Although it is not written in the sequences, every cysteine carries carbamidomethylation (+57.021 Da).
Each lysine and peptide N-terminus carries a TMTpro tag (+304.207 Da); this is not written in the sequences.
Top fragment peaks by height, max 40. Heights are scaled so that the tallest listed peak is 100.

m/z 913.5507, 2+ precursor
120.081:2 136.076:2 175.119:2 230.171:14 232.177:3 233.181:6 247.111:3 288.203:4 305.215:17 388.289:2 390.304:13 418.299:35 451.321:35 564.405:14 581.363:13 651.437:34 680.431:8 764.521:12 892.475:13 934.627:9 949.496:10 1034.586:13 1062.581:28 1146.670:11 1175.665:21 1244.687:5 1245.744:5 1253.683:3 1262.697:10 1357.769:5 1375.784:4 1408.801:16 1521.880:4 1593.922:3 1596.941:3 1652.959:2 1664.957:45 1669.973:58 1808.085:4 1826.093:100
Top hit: IYVD(-h2o)DGLISLK
Match confidence: 45%
Close rivals: IYVDD(-h2o)GLISLK [45%]
The fragments leave the site open.
Protein match: Pyruvate kinase (PKM, A0A9F2Q4F9) | Taxon: Python bivittatus | Neutral mass: 1825.087 Da
Matched peaks (first sequence): y1 +K (451.321); y2 +L (564.405); y3 +S (651.437); y4 +I (764.521); y6 +GL (934.627); y8 +D(-h2o)D (1146.670); y9 +V (1245.744); y10 +Y (1408.801); b1 +I (418.299); b2 +Y (581.363); b3 +V (680.431); b5 +D(-h2o)D (892.475); b6 +G (949.496); b7 +L (1062.581); b8 +I (1175.665); b9 +S (1262.697); b10 +L (1375.784); b9-H2O (1244.687); b10-H2O (1357.769); a1 (390.304); a7 (1034.586); parent (1826.093); Imm-Y (136.076); whole tag (305.215)

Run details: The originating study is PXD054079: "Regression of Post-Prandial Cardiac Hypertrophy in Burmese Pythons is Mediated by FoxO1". Sampled organism(s): Python bivittatus. Sample details: material: heart ventricle tissue; mixed: pooled feeding timepoints (TMT multiplex). Protease used: trypsin. MS/MS acquired on Q Exactive HF-X. Fragments with a clear isotope pattern were recalculated as singly charged ions.